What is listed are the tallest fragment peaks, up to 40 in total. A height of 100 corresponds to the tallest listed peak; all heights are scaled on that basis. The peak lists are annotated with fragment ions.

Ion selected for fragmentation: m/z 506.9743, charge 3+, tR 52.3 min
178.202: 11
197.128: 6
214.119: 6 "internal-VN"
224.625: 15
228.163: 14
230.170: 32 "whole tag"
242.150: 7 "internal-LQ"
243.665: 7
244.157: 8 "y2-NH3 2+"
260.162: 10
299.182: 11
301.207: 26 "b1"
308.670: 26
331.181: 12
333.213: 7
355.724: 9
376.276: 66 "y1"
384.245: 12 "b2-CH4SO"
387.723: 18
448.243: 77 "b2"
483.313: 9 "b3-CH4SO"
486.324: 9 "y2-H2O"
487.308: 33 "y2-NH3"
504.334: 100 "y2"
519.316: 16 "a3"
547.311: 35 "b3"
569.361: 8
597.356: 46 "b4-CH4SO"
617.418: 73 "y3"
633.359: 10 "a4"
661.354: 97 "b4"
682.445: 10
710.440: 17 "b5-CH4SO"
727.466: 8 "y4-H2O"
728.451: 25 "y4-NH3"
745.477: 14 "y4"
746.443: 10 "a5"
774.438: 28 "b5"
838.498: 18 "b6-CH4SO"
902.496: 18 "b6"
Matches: {"(+229.16)-AM(+15.99)VNLQIQK(+229.16)": 0.99}
Chemical formula: C61[13C]8H121N15[15N]2O18S | Calculated mass: 1517.9005 Da | Intensity explained: 83% | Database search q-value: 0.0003 | Protein: CDGSH iron-sulfur domain-containing protein 1 (Cisd1, Q91WS0) | Location: 43-51 | Observed mass: 1517.901 Da | Order not shown by the fragments: none

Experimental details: The sample was sourced from Mus musculus. Proteolytic enzyme: trypsin. Acquisition details: instrument Orbitrap Fusion Lumos, fragmentation HCD.